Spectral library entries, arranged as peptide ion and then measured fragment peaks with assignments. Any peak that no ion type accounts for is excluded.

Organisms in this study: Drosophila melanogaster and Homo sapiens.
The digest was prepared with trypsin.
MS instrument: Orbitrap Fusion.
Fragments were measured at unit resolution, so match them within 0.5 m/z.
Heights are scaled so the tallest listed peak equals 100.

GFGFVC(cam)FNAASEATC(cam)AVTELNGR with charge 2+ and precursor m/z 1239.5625
119.94 [68] "immonium F",
177.02 [49] "a2",
232.14 [66] "y2",
262.02 [81] "b3",
346.07 [70] "y3",
459.15 [76] "y4",
689.15 [100] "y6",
815.15 [42] "b7",
1019.30 [72] "y9",
1120.29 [67] "y10",
1191.58 [89] "y11"
Chance of being right: 99%

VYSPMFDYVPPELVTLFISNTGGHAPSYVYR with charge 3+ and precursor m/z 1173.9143
263.01 [9] "b2",
349.99 [6] "b3",
437.13 [21] "y3",
578.01 [9] "b5",
604.09 [5] "y11(2+)",
697.13 [4] "a6",
725.08 [12] "b6",
761.17 [6] "y14(2+)",
784.18 [19] "y6",
785.32 [6] "y6+i",
806.74 [8] "y22(3+)",
822.27 [5] "b7-H2O",
834.79 [8] "y15(2+)",
840.10 [12] "b7",
855.28 [6] "y7",
992.16 [5] "y8",
1057.72 [10] "y28(3+)",
1106.38 [6] "y10",
1161.26 [10] "y21(2+)",
1209.82 [100] "y22(2+)"
Chance of being right: 99%

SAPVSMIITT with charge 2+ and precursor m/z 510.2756
120.10 [83] "y1",
131.09 [55] "a2",
159.07 [37] "b2",
221.13 [100] "y2",
256.12 [10] "b3",
316.21 [10] "y3-H2O",
337.15 [10] "b4-H2O",
355.11 [7] "b4",
424.14 [11] "b5-H2O",
429.17 [8] "y4-H2O",
555.18 [26] "b6-H2O",
556.20 [7] "b6-H2O+i",
573.16 [11] "b6",
668.27 [15] "b7-H2O",
686.25 [11] "b7"
Chance of being right: 99%

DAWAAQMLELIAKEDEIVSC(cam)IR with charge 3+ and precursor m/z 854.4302
159.00 [100] "immonium W",
175.20 [32] "y1",
187.09 [90] "b2",
373.17 [44] "b3",
444.12 [40] "b4",
535.19 [42] "y4",
560.88 [31] "y9(2+)",
848.49 [46] "precursor-H2O(3+)",
894.48 [20] "y15(2+)",
1023.88 [64] "y17(2+)",
1059.48 [52] "y18(2+)",
1095.21 [31] "y19(2+)",
1120.52 [35] "y9"
Chance of being right: 99%